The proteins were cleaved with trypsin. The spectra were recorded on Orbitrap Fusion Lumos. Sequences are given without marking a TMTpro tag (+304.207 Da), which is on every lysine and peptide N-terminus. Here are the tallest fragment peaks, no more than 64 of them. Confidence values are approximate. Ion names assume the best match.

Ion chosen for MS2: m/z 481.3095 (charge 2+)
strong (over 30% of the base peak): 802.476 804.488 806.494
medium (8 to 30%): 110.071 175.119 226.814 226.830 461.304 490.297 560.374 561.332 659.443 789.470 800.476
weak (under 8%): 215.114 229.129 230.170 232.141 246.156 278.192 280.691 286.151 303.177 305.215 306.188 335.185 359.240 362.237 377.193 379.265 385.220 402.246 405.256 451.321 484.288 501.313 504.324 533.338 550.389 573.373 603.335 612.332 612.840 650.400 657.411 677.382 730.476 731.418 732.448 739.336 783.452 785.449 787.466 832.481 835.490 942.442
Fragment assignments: y1 at 175.119 | y2-NH3 at 215.114 | y2 at 232.141 | y3-NH3 at 286.151 | y3 at 303.177 | whole tag at 305.215 | b1 at 362.237 | y4-NH3 at 385.220 | y4 at 402.246 | b2 at 461.304 | y5-NH3 at 484.288 | y5 at 501.313 | b3 at 560.374 | b4 at 659.443 | b5 at 730.476
Proposed peptide: GVVVAGR, 99%
Modified residues: only the fixed ones
Formula: C36[13C]7H77N11[15N]2O11
Precursor mass error: +0.4 ppm
Share of listed intensity explained: 23%
Cleavages seen: 6 of 6